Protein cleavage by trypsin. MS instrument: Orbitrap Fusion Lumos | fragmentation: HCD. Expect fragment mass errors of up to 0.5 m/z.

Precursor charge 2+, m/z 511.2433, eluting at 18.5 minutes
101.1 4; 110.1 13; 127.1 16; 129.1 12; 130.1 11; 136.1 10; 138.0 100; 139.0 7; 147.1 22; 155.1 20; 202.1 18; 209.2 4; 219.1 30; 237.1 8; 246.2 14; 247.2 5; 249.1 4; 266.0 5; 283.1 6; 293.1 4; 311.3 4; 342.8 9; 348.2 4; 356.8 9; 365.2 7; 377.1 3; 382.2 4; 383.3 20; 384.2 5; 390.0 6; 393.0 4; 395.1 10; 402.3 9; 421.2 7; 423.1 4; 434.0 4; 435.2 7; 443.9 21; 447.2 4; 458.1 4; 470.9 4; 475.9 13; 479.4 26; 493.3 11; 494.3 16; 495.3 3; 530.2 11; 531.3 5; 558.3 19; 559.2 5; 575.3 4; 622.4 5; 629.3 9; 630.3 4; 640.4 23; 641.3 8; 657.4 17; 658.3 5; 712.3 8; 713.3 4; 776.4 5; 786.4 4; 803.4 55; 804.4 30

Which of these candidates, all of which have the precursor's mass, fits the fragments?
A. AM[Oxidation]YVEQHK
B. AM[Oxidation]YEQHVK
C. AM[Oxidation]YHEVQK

B

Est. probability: 0.99
Peak identities:
110.1 → imm(H)
129.1 → y1-H2O
136.1 → imm(Y)
147.1 → y1
219.1 → b2
246.2 → y2
382.2 → b3
383.3 → y3
384.2 → y3 M+1
402.3 → y6++
475.9 → y7++
493.3 → b4-H2O or y4-H2O
494.3 → y4-NH3
495.3 → y4-NH3 M+1
622.4 → y5-H2O
640.4 → y5
641.3 → y5 M+1
776.4 → b6
786.4 → y6-NH3
803.4 → y6
804.4 → y6 M+1